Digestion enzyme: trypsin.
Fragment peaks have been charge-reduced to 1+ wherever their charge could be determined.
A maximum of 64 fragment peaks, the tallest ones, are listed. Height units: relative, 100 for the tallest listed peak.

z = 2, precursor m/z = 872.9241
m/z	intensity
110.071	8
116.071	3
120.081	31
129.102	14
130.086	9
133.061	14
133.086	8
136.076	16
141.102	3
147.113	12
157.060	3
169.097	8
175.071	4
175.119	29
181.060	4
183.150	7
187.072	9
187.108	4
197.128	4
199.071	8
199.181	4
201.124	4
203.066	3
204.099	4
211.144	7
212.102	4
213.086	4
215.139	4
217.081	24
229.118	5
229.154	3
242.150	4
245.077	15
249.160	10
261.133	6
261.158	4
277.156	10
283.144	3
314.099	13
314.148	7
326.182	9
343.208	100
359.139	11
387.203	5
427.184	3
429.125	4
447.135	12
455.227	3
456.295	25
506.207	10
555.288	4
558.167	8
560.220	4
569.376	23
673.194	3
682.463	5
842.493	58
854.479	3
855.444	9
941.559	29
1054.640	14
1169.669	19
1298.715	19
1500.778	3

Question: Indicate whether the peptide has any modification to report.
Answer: Yes. Modification entry: deamidation on N3 and carbamidomethylation on C9.

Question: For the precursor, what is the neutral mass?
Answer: 1743.834 Da. Working: subtract the proton mass 1.00728 from the m/z, then multiply by 2.

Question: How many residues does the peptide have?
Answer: 15 amino acid residues.

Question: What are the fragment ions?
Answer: {"141.102": "int. PA-CO", "169.097": "int. PA", "175.071": "int. N(deam)S-CO", "175.119": "y1", "183.150": "int. IP-CO", "201.124": "int. DL-CO", "203.066": "int. N(deam)S", "211.144": "int. IP", "217.081": "a2", "229.118": "int. DL", "245.077": "b2", "326.182": "y3-NH3", "343.208": "y3", "387.203": "int. C(cam)IL", "429.125": "b4-H2O", "447.135": "b4", "456.295": "y4", "558.167": "b5-H2O", "569.376": "y5", "673.194": "b6-H2O", "682.463": "y6", "842.493": "y7", "941.559": "y8", "1054.640": "y9", "1169.669": "y10", "1298.715": "y11", "1500.778": "y13"}

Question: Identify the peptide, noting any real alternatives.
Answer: DEN(deam)SEDLVC(cam)ILIPAR
Estimated confidence: 0.95

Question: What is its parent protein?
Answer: Ecdysteroid-regulated 16 kDa protein (LOC118267732, A0A2H1VE72, Spodoptera frugiperda), residues 130 to 144.

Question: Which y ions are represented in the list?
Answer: y1, y3, y4, y5, y6, y7, y8, y9, y10, y11 and y13.

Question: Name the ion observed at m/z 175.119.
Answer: That's y1 at m/z 175.119, in other words the last residue (R), charge 1+.